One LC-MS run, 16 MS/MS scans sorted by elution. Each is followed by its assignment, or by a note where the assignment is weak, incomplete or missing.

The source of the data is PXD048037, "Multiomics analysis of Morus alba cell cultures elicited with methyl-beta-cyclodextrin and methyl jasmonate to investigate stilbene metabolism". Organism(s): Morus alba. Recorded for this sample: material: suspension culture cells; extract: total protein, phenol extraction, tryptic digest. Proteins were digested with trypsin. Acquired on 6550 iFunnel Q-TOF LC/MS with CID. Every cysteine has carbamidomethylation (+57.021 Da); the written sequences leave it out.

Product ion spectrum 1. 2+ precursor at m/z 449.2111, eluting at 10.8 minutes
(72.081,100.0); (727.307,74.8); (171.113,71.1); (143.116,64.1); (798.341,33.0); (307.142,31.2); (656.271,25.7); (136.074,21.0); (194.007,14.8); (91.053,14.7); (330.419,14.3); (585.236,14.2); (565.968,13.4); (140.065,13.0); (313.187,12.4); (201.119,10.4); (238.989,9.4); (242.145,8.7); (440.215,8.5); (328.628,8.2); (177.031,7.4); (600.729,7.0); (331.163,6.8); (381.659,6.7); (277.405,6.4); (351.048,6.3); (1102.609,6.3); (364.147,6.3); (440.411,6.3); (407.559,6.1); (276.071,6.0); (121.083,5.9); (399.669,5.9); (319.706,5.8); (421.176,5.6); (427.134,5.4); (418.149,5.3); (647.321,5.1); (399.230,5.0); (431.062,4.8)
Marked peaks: 72.08 is immonium V | 136.07 is immonium Y | 143.12 is a2 | 171.11 is b2 | 307.14 is y2 | 313.19 is b4 | 399.67 is y7^2 | 585.24 is y4 | 656.27 is y5 | 727.31 is y6 | 798.34 is y7
Ranking:
* VAAAYDCK	high, 99%
Monoisotopic mass: 896.4062 Da
Precursor error: +1.6 ppm
Observed mass: 896.408 Da

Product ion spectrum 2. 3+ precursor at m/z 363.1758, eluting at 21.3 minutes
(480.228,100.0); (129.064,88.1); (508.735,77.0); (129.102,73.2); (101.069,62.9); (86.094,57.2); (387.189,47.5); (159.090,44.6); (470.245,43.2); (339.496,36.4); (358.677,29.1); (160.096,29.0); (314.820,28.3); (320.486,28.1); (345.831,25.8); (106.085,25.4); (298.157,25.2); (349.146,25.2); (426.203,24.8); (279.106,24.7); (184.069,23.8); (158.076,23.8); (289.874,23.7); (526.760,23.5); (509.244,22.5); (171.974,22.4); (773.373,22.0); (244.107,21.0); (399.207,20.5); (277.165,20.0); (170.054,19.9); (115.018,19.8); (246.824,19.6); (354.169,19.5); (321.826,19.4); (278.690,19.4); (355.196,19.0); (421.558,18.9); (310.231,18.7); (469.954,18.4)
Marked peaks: 129.06 is b2 | 159.09 is immonium W | 320.49 is y8^3 | 339.50 is y9^3 | 358.68 is y6^2 | 387.19 is y7^2 | 399.21 is y3 | 470.25 is y4 | 480.23 is y8^2 | 508.74 is y9^2 | 773.37 is y7
Ranking:
* AGWGVM[+15.9949]ASHR	high, 99%
Monoisotopic mass: 1086.5029 Da
Precursor error: +2.5 ppm
Observed mass: 1086.506 Da

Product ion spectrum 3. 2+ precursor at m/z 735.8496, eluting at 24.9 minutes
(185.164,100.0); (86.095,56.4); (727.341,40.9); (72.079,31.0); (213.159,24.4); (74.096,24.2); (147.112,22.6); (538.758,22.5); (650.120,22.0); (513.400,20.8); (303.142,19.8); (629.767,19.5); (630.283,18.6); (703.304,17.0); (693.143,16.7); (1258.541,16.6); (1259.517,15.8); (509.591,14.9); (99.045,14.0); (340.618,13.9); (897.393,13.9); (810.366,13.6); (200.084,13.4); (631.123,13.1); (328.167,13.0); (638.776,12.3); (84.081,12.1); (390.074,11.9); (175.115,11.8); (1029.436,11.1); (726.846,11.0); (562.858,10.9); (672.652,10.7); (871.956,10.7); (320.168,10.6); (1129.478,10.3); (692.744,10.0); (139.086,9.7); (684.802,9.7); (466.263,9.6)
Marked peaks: 72.08 is immonium V | 84.08 is immonium K-NH3 | 86.10 is immonium L/I | 147.11 is y1 | 185.16 is a2 | 213.16 is b2 | 320.17 is YR internal | 629.77 is y10^2 | 726.85 is p-H2O^2 | 727.34 is p-NH3^2 | 810.37 is y6 | 897.39 is y7 | 1129.48 is y9 | 1258.54 is y10
Ranking:
* LVETMSNDDYRK	fairly high, 90%
Monoisotopic mass: 1469.6820 Da
Precursor error: +1.8 ppm
Protein match: NADP-dependent oxidoreductase domain-containing protein (L484_022319, W9QJ44)
Position in protein: 223-234
Observed mass: 1469.685 Da

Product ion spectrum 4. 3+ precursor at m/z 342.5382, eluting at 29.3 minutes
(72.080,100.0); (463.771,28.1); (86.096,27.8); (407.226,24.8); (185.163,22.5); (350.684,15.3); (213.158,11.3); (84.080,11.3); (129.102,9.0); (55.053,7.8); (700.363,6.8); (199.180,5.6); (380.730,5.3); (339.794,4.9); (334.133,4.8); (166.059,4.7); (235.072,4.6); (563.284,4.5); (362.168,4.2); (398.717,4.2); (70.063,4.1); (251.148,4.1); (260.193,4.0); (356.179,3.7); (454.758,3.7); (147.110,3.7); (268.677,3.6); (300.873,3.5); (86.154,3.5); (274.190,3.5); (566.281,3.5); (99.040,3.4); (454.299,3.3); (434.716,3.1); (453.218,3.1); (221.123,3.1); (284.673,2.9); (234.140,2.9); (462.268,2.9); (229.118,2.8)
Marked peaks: 72.08 is immonium V | 84.08 is immonium K-NH3 | 86.10 is immonium L/I | 129.10 is y1-H2O | 185.16 is a2 | 213.16 is b2 | 251.15 is IH internal | 350.68 is y6^2 | 398.72 is y7-NH3^2 | 407.23 is y7^2 | 454.76 is y8-H2O^2 | 463.77 is y8^2 | 700.36 is y6
Ranking:
* VLIHTDVTK	fairly high, 90%
Monoisotopic mass: 1024.5917 Da
Precursor error: +1.0 ppm
Observed mass: 1024.593 Da

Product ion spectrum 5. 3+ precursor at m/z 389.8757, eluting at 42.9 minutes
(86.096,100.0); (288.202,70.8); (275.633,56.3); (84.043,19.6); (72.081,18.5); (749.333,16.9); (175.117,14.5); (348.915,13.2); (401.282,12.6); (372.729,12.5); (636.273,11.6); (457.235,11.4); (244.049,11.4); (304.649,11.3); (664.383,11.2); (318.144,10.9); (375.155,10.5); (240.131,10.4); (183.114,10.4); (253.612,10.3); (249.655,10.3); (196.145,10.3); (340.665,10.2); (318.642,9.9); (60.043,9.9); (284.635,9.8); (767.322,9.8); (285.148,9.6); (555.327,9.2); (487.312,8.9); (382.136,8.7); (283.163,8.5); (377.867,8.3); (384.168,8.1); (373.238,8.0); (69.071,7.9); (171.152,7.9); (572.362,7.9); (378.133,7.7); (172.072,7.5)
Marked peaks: 84.04 is immonium E-H2O | 86.10 is immonium L/I | 172.07 is GN internal | 175.12 is y1 | 249.66 is y4-NH3^2 | 288.20 is y2 | 318.14 is b6-H2O^2 | 382.14 is b3 | 384.17 is b7^2 | 401.28 is y3 | 555.33 is y5-NH3 | 572.36 is y5 | 749.33 is b7-H2O | 767.32 is b7
Ranking:
* EDHTIGNILR	high, 98%
Monoisotopic mass: 1166.6044 Da
Precursor error: +0.8 ppm
Protein match: DNA-directed RNA polymerase RBP11-like dimerisation domain-containing protein (L484_004214, W9RE93)
Position in protein: 38-47
Observed mass: 1166.605 Da

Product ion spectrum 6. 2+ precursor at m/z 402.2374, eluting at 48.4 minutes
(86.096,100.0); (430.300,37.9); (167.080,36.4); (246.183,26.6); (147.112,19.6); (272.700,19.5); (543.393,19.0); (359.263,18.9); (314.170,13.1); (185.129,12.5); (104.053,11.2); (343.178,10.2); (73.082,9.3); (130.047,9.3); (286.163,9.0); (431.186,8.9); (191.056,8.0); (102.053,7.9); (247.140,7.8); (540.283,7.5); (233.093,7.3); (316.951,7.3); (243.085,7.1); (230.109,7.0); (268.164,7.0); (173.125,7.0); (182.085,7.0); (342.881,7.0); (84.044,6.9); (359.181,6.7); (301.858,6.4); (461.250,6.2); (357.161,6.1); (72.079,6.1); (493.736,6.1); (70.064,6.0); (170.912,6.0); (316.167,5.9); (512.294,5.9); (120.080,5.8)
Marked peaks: 72.08 is immonium V | 84.04 is immonium E-H2O | 86.10 is immonium L/I | 102.05 is a1 | 104.05 is immonium M | 147.11 is y1 | 185.13 is LA internal | 233.09 is a2 | 246.18 is y2 | 316.17 is MLA internal | 359.26 is y3 | 430.30 is y4 | 540.28 is b5-H2O
Ranking:
* EMLAIVK	medium, 65%
* EMLALVK	very low, 30%
Mass alone cannot separate the I and L versions.
Observed mass: 802.460 Da

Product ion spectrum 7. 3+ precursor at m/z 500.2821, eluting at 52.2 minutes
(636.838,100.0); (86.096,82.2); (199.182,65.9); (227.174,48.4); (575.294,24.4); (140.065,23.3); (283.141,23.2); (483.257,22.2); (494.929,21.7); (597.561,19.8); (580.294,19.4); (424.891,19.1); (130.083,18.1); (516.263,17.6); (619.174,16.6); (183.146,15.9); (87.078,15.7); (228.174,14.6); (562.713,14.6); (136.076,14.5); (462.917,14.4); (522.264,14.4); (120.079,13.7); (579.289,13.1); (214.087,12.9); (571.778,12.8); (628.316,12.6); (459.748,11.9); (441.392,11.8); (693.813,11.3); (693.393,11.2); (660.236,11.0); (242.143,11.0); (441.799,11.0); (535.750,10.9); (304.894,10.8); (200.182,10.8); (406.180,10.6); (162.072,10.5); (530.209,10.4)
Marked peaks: 86.10 is immonium L/I | 120.08 is immonium F | 199.18 is a2 | 227.17 is b2 | 424.89 is y10^3 | 516.26 is y8^2 | 571.78 is y9-NH3^2 | 580.29 is y9^2 | 628.32 is y10-NH3^2 | 636.84 is y10^2 | 693.39 is y11^2
Ranking:
* LLLQDTFHEVKR	fairly high, 85%
Monoisotopic mass: 1497.8304 Da
Precursor error: -3.9 ppm
Protein match: GBF-interacting protein 1 N-terminal domain-containing protein (L484_004857, W9QMQ8)
Position in protein: 51-62
Observed mass: 1497.824 Da

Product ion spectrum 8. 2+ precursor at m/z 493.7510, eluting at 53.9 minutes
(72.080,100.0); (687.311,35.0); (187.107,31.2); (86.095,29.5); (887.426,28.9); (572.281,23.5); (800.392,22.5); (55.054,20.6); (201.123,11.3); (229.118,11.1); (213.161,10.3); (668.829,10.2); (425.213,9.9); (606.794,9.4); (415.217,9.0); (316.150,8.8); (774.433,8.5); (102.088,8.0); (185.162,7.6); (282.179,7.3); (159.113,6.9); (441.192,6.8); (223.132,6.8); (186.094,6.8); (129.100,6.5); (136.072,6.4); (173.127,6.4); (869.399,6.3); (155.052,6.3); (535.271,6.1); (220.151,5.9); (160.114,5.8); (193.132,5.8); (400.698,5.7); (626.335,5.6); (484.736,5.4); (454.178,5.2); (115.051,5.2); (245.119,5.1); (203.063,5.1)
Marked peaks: 72.08 is immonium V | 86.10 is immonium L/I | 159.11 is a2 | 173.13 is SL-CO internal | 187.11 is b2 | 201.12 is SL internal | 229.12 is LD internal | 282.18 is b3-H2O | 316.15 is SLD internal | 400.70 is y6^2 | 415.22 is b4 | 425.21 is y3 | 572.28 is y4 | 687.31 is y5 | 800.39 is y6 | 887.43 is y7
Ranking:
* VSLDFYSR	high, 99%
Monoisotopic mass: 985.4869 Da
Precursor error: +0.6 ppm
Protein match: Lactoylglutathione lyase (L484_020618, W9SXH6)
Position in protein: 91-98
Observed mass: 985.487 Da

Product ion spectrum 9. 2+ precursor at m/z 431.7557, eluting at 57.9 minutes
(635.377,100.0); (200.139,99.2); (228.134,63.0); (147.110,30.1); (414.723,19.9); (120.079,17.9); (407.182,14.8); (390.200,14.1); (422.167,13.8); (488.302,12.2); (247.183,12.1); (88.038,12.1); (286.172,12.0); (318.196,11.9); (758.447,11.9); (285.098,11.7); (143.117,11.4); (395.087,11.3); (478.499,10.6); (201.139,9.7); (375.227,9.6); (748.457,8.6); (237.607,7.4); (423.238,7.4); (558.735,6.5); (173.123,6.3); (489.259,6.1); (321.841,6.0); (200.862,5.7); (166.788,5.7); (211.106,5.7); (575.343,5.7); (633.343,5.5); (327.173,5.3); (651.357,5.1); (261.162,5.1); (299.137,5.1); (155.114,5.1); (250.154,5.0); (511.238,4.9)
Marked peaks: 120.08 is immonium F | 147.11 is y1 | 200.14 is a2 | 211.11 is b2-NH3 | 228.13 is b2 | 318.20 is y5^2 | 375.23 is y3 | 390.20 is FLE internal | 423.24 is p-NH3^2 | 488.30 is y4 | 635.38 is y5 | 748.46 is y6
Ranking:
* NIFLEVK	high, 98%
Monoisotopic mass: 861.4960 Da
Precursor error: +1.0 ppm
Protein match: ATP synthase 24 kDa subunit (L484_005188, W9QC63)
Position in protein: 152-158
Observed mass: 861.497 Da

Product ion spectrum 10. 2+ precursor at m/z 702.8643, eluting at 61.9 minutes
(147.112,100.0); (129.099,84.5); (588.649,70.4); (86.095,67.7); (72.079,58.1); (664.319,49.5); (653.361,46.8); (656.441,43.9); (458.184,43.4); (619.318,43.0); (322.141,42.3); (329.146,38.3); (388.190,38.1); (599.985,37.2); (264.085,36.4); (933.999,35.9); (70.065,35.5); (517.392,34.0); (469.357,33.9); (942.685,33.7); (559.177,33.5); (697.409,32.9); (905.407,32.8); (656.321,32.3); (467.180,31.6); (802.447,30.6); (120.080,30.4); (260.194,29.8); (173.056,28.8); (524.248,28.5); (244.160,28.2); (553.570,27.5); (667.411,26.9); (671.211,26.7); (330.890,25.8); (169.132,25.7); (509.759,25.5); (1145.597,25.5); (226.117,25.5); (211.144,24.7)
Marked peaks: no assignments
Ranking: none found
Observed mass: 1403.714 Da

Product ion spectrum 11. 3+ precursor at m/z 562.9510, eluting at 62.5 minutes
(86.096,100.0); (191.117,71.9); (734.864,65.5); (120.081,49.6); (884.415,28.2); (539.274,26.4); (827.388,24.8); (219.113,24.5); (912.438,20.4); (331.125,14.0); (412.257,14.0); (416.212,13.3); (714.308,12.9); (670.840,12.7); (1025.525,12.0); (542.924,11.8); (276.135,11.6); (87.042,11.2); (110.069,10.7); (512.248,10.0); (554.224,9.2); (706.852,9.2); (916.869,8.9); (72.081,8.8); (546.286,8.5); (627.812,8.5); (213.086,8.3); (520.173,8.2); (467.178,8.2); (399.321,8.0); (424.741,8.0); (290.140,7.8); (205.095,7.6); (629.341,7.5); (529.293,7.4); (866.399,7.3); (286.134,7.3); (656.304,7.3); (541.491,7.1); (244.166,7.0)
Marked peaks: 72.08 is immonium V | 86.10 is immonium L/I | 110.07 is immonium H | 120.08 is immonium F | 191.12 is a2 | 219.11 is b2 | 276.14 is b3 | 331.13 is GASD internal | 539.27 is y15^3 | 670.84 is y12^2 | 734.86 is y14^2 | 912.44 is y8 | 1025.53 is y9
Ranking:
* AFGASDIIAVDVHDEK	fairly high, 90%
Monoisotopic mass: 1685.8261 Da
Precursor error: +3.0 ppm
Protein match: Succinate-semialdehyde dehydrogenase (Acetylating) (L484_013106, W9RCD5)
Position in protein: 301-316
Observed mass: 1685.831 Da

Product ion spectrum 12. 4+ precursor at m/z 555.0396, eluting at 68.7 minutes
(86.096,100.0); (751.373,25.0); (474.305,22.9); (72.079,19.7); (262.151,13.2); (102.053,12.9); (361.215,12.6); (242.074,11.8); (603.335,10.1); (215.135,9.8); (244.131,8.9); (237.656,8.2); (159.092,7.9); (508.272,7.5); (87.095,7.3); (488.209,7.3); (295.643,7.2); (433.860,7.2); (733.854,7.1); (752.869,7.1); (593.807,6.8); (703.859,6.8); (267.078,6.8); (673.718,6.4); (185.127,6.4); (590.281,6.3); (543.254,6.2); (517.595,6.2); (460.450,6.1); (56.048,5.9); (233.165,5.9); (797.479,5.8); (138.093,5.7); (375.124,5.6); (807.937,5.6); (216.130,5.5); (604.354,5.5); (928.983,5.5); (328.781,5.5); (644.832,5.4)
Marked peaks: 72.08 is immonium V | 86.10 is immonium L/I | 237.66 is y4^2 | 244.13 is DK internal | 262.15 is y2 | 361.22 is y3 | 474.31 is y4 | 593.81 is y11-NH3^2 | 603.34 is y5 | 751.37 is b14^2 | 928.98 is b17^2
Ranking:
* SDKVKDELVLDGSDIELVSR	fairly high, 90%
Monoisotopic mass: 2216.1536 Da
Precursor error: -11.0 ppm
Protein match: 60S ribosomal protein L9 (L484_000672, W9SMP3)
Position in protein: 140-159
Observed mass: 2216.129 Da

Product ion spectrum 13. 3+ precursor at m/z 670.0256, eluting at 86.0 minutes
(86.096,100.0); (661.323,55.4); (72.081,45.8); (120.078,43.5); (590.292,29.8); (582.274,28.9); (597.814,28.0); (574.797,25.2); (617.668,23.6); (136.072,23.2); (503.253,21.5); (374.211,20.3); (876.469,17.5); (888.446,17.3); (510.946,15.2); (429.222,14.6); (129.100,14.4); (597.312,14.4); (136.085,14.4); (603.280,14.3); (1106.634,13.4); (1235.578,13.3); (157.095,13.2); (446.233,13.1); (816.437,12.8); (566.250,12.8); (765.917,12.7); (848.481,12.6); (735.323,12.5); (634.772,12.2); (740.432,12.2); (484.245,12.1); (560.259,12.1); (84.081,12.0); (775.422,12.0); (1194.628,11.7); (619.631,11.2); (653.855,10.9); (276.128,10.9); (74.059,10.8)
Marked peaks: no assignments
Ranking: unidentified
Observed mass: 2007.055 Da

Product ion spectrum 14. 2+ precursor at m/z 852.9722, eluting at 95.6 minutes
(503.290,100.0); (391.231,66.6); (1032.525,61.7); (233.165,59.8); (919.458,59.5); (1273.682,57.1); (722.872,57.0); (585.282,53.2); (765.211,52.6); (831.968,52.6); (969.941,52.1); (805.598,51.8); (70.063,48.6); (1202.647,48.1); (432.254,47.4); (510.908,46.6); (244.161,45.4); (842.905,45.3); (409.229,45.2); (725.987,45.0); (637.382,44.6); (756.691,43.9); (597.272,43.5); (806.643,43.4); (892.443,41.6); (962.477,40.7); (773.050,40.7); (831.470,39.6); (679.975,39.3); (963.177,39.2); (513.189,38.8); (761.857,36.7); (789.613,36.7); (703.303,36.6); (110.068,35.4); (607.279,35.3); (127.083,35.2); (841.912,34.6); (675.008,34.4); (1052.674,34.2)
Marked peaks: 503.29 is y4 | 919.46 is b7 | 1032.53 is b8 | 1202.65 is b10
Ranking:
* CFVKNRNLIGISQR	low, 60%
Observed mass: 1703.930 Da

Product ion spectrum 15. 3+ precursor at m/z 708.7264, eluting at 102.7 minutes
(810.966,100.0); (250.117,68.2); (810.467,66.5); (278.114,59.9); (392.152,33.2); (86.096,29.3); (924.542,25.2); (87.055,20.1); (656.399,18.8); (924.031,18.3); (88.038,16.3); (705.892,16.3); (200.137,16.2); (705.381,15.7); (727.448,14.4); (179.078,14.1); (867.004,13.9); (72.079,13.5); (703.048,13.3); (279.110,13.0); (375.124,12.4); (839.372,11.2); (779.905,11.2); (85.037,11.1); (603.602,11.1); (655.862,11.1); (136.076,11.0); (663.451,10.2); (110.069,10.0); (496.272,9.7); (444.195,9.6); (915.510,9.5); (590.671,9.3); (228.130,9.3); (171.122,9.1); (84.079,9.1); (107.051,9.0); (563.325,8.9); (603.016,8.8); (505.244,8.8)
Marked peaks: 72.08 is immonium V | 86.10 is immonium L/I | 87.06 is a1 | 88.04 is immonium D | 110.07 is immonium H | 136.08 is immonium Y | 250.12 is a2 | 278.11 is b2 | 375.12 is b3-NH3 | 392.15 is b3 | 505.24 is b4 | 655.86 is y12^2 | 656.40 is y6 | 703.05 is p-NH3^3 | 727.45 is y7 | 810.47 is y15^2 | 810.97 is y15^2 13C | 867.00 is y16^2 | 915.51 is y17-NH3^2 | 924.03 is y17^2
Ranking:
* NYNIPLVADIHFAPSIALR	fairly high, 90%
Monoisotopic mass: 2123.1528 Da
Precursor error: +2.2 ppm
Observed mass: 2123.157 Da

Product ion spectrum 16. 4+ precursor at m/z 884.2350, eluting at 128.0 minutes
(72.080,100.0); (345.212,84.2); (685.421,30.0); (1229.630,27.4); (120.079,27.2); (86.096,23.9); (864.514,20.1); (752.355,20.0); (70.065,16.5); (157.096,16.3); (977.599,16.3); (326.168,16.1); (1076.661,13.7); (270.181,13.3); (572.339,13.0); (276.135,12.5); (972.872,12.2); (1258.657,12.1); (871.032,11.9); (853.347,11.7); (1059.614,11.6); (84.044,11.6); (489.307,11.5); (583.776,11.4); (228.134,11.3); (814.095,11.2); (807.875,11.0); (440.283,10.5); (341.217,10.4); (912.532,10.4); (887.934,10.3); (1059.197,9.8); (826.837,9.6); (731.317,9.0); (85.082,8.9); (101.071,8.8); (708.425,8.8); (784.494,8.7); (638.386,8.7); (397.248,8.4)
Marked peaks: 70.07 is immonium P | 72.08 is immonium V | 84.04 is immonium Q-NH3 | 86.10 is immonium L/I | 101.07 is immonium Q | 120.08 is immonium F | 157.10 is b2 | 228.13 is QV internal | 270.18 is b3 | 276.14 is FQ internal | 326.17 is PID internal | 341.22 is QVL internal | 345.21 is y3 | 440.28 is b5 | 572.34 is y5 | 685.42 is y6 | 784.49 is y7 | 864.51 is b9 | 977.60 is b10 | 1059.61 is y9 | 1076.66 is b11 | 1229.63 is y23^2
Ranking:
* VGLVAPIDVIVPPGNTGLDPSQTSFFQVLNIPTK	fairly high, 90%
Monoisotopic mass: 3532.9181 Da
Precursor error: -2.0 ppm
Protein match: 60S acidic ribosomal protein P0 (L484_026391, W9R644)
Position in protein: 116-149
Observed mass: 3532.911 Da